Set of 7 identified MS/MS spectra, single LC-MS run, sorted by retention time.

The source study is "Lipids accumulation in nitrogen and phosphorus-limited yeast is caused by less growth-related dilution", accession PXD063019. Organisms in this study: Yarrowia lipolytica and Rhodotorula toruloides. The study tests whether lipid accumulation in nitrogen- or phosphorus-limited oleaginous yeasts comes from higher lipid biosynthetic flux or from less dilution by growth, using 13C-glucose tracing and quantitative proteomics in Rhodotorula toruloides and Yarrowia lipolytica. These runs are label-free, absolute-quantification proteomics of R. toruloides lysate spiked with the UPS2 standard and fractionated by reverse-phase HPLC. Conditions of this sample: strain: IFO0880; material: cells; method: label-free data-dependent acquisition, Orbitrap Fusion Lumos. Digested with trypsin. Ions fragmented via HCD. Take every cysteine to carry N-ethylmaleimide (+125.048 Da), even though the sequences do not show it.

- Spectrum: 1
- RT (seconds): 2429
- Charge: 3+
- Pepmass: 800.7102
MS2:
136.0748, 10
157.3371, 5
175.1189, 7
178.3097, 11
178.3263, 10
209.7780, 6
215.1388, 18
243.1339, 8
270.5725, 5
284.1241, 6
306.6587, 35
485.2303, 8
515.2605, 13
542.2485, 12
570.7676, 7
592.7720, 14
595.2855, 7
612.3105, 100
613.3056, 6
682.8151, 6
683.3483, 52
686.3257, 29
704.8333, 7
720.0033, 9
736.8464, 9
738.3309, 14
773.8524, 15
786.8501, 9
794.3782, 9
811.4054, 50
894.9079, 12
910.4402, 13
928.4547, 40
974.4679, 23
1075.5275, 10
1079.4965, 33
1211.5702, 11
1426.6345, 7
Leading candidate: ELPPRGYDPGENTYQAPPQDR, 99%
Fragment ions: immonium Y 136.0748, y1 175.1189, a2 215.1388, b2 243.1339, int PGE 284.1241, y5²⁺ 306.6587, y4 515.2605, y10²⁺ 595.2855, y5 612.3105, y6 683.3483, int PPRGYD 686.3257, b13-H2O²⁺ 704.8333, y19³⁺ 720.0033, y13²⁺ 736.8464, b14-NH3²⁺ 786.8501, y7-NH3 794.3782, y7 811.4054, b16²⁺ 894.9079, b8-H2O 910.4402, b8 928.4547, y8 974.4679, y9 1075.5275, y19²⁺ 1079.4965, b11 1211.5702

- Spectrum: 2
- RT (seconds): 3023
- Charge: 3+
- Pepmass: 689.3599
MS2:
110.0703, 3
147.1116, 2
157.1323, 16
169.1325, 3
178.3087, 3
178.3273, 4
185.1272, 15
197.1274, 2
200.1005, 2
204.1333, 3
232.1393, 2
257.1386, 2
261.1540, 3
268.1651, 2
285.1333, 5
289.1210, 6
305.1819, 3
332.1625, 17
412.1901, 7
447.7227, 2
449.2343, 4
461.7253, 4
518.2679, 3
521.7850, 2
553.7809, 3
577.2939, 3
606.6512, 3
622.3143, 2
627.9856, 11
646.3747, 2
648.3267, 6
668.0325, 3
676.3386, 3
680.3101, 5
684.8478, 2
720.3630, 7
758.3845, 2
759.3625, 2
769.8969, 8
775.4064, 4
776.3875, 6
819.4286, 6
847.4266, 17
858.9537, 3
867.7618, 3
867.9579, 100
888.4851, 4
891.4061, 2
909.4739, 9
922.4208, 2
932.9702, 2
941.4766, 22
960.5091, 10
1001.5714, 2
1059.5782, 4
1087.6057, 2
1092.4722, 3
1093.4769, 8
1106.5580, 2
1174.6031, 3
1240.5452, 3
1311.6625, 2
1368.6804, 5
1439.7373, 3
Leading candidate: AIM(+15.99)PVVAGHDVIAQAQSGTGK, 99%
Fragment ions: immonium H 110.0703, y1 147.1116, a2 157.1323, int PV-CO 169.1325, b2 185.1272, int PV 197.1274, int AQ 200.1005, y2 204.1333, b3-CH4SO 268.1651, y3 305.1819, b3 332.1625, y5 449.2343, y11-NH3²⁺ 521.7850, b11²⁺ 553.7809, y6 577.2939, y19³⁺ 627.9856, y7 648.3267, y14-NH3²⁺ 676.3386, y14²⁺ 684.8478, y15²⁺ 720.3630, y8-H2O 758.3845, y8-NH3 759.3625, y16²⁺ 769.8969, y8 776.3875, y17²⁺ 819.4286, y9 847.4266, y18-H2O²⁺ 858.9537, y18²⁺ 867.9579, y19-CH4SO²⁺ 909.4739, y19-NH3²⁺ 932.9702, y19²⁺ 941.4766, y10 960.5091, y11 1059.5782, b11 1106.5580, y12 1174.6031, y13 1311.6625, y14 1368.6804, y15 1439.7373

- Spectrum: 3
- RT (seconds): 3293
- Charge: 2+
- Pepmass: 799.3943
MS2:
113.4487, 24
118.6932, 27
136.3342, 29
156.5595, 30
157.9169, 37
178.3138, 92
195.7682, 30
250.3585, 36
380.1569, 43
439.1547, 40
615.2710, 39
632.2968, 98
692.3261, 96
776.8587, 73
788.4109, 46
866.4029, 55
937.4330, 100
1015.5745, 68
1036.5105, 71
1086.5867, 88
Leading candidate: ITPSYVAFSPSSGER, 90%
Fragment ions: y6-NH3 615.2710, y6 632.2968, y13²⁺ 692.3261, y8 866.4029, y9 937.4330, y10 1036.5105

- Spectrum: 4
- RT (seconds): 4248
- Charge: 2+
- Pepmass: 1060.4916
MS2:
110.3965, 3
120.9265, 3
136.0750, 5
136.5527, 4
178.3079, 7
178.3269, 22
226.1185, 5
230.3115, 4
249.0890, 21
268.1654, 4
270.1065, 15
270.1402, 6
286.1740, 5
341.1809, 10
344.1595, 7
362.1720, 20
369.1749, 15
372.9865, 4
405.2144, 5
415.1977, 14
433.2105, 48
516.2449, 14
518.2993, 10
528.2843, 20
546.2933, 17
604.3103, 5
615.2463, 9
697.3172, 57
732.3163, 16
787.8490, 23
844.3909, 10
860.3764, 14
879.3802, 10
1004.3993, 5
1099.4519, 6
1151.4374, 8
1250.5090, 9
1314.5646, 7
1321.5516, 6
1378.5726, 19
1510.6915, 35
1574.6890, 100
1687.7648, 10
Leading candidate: M(+15.99)TLALPVGAVM(+15.99)NCADNSGAK, 90%
Fragment ions: b2 249.0890, int TLA-H2O 268.1654, int TLA 286.1740, b3-H2O 344.1595, b3 362.1720, a4 405.2144, b4-H2O 415.1977, b4 433.2105, a5 518.2993, b5-H2O 528.2843, b5 546.2933, y15²⁺ 787.8490, y16²⁺ 844.3909, y9 1004.3993, y10 1151.4374, y11 1250.5090, y13-CH4SO 1314.5646, y12 1321.5516, y13 1378.5726, y15-CH4SO 1510.6915, y15 1574.6890, y16 1687.7648

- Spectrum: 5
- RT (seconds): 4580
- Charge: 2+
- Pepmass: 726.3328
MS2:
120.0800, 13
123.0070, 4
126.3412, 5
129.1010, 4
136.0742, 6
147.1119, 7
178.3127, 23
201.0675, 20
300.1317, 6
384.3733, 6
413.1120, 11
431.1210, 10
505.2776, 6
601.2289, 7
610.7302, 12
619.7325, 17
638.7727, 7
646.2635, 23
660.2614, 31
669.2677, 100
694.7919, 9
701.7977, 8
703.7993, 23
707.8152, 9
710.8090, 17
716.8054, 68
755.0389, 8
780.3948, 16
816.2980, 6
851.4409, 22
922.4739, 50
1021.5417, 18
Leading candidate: DSCVAAFQWATK, 99%
Fragment ions: immonium F 120.0800, y1-H2O 129.1010, y1 147.1119, b3-H2O 413.1120, b3 431.1210, y4 505.2776, b5 601.2289, y6 780.3948, y7 851.4409, y8 922.4739, y9 1021.5417

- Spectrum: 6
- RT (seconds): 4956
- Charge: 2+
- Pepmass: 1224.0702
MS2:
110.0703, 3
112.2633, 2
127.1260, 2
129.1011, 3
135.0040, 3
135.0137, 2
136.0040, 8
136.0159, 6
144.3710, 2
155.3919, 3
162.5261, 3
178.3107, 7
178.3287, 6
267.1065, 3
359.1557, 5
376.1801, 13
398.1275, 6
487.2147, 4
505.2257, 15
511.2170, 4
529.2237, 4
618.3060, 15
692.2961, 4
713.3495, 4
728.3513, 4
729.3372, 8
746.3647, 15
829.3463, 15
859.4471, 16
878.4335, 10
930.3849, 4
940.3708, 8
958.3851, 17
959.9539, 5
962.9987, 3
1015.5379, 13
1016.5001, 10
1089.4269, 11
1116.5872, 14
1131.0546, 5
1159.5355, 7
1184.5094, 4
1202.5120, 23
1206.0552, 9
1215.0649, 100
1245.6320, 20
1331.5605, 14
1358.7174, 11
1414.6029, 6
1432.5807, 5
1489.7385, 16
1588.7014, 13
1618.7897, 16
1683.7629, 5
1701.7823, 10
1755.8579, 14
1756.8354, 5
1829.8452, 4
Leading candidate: EGNDLYHEMIETGVIQLENDK, 99%
Fragment ions: immonium H 110.0703, y1-H2O 129.1011, int HE 267.1065, y3-NH3 359.1557, y3 376.1801, b4-H2O 398.1275, y4-H2O 487.2147, y4 505.2257, b5-H2O 511.2170, b5 529.2237, y5 618.3060, b6 692.2961, y6-H2O 728.3513, y6-NH3 729.3372, y6 746.3647, b7 829.3463, y7 859.4471, y15²⁺ 878.4335, b8-H2O 940.3708, b8 958.3851, y16²⁺ 959.9539, y9 1015.5379, y17²⁺ 1016.5001, b9 1089.4269, y10 1116.5872, y19²⁺ 1131.0546, y20²⁺ 1159.5355, b10-H2O 1184.5094, b10 1202.5120, parent-H2O²⁺ 1215.0649, y11 1245.6320, b11 1331.5605, y12 1358.7174, b12-H2O 1414.6029, b12 1432.5807, y13 1489.7385, b14 1588.7014, y14 1618.7897, b15-H2O 1683.7629, b15 1701.7823, y15 1755.8579, b16 1829.8452

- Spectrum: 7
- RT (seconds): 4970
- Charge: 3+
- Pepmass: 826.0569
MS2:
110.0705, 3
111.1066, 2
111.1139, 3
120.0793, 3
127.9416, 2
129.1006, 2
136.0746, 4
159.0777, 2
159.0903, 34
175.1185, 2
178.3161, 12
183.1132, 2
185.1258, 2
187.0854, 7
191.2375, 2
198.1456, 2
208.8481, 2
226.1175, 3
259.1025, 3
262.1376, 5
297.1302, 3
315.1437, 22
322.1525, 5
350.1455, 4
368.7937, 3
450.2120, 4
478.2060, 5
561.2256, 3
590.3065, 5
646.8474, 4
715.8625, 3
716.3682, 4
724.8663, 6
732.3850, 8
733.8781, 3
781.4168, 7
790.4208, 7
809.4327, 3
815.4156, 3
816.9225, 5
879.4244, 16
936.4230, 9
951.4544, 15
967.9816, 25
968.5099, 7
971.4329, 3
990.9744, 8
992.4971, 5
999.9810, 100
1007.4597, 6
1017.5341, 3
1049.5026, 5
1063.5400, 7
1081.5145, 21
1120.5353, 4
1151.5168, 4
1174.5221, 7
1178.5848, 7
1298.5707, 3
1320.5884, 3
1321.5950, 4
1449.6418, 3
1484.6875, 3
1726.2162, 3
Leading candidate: GAWYPPGHGDLFDAIM(+15.99)NSGLVDK, 90%
Fragment ions: immonium H 110.0705, immonium F 120.0793, y1-H2O 129.1006, immonium Y 136.0746, immonium W 159.0903, int AI 185.1258, int NSG 259.1025, y2 262.1376, b3-H2O 297.1302, b3 315.1437, int WY-CO 322.1525, int WY 350.1455, a4 450.2120, b4 478.2060, y7 732.3850, y8 879.4244, y18²⁺ 951.4544, y19-CH4SO²⁺ 967.9816, y19-H2O²⁺ 990.9744, y9 992.4971, y19²⁺ 999.9810, y10 1063.5400, y20²⁺ 1081.5145, b11 1151.5168, y11 1178.5848, b12 1298.5707